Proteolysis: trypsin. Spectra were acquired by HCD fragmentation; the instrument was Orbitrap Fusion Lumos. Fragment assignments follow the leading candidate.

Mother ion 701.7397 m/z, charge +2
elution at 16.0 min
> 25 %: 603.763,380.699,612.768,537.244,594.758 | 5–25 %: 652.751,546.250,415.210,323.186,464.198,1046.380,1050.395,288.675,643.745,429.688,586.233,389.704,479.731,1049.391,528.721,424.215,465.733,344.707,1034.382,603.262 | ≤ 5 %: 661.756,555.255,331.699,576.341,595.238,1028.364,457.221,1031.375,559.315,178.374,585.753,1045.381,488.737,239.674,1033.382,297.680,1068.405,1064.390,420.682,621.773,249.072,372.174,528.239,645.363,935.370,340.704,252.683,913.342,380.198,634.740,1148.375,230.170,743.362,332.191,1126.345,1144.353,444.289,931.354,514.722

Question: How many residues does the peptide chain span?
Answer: Peptide length = 8 residues.

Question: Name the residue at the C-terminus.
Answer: Aspartate, written D.

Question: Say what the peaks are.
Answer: 249.07 is y2 +DD, 576.34 is b2 +[TMTpro]-RD, 429.69 is b4^2 +S[Phospho]D, 559.32 is b2-NH3, 645.36 is b3-H3PO4, 380.70 is b4-H3PO4^2, 420.68 is b4-H2O^2, 464.20 is b5-H3PO4^2, 528.72 is b6-H3PO4^2, 586.23 is b7-H3PO4^2, 652.75 is p-H3PO4^2

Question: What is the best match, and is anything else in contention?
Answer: [TMTpro]-RDS[Phospho]DS[Phospho]EDD [99%]